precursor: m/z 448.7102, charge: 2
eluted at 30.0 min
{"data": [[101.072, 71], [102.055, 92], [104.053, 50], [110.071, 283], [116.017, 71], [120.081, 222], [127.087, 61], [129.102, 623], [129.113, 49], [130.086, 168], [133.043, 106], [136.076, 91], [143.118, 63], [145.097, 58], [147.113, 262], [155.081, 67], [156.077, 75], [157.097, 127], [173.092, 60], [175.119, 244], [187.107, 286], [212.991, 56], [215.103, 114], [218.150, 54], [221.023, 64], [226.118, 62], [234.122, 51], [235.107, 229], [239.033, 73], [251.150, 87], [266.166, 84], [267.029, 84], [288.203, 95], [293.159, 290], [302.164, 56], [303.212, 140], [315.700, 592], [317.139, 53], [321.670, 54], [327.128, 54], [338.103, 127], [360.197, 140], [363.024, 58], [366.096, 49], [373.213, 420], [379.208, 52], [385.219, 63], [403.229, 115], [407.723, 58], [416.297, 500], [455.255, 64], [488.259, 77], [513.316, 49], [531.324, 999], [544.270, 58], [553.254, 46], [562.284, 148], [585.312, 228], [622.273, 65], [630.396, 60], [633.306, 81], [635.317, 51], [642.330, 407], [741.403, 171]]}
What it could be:
1. C(triox)DVDIRK, 0.85
Formula: C34H61N11O15S | Explained intensity: 46% | Cleavages seen: 6 of 6 | Neutral mass: 895.406 Da | Order taken from the database: none
Peak identities: y(1)-H2O+ (129.102); Imm-R (129.113); y(1)-NH3+ (130.086); y(1)+ (147.113); a(2)+ (239.033); y(4)++ (266.166); b(2)+ (267.029); y(2)+ (303.212); y(5)++ (315.700); a(3)+ (338.103); b(3)+ (366.096); y(6)++ (373.213); internal-DIR (385.219); y(3)+ (416.297); y(4)-H2O+ (513.316); y(4)+ (531.324); y(5)+ (630.396)

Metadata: The sample derives from Mus musculus. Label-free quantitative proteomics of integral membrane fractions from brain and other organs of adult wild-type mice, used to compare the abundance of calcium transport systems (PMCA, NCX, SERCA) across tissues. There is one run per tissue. Experimental condition: genotype: wild type; material: bladder; extract: integral membrane fraction (carbonate-extracted); time: adult. Protease used: trypsin.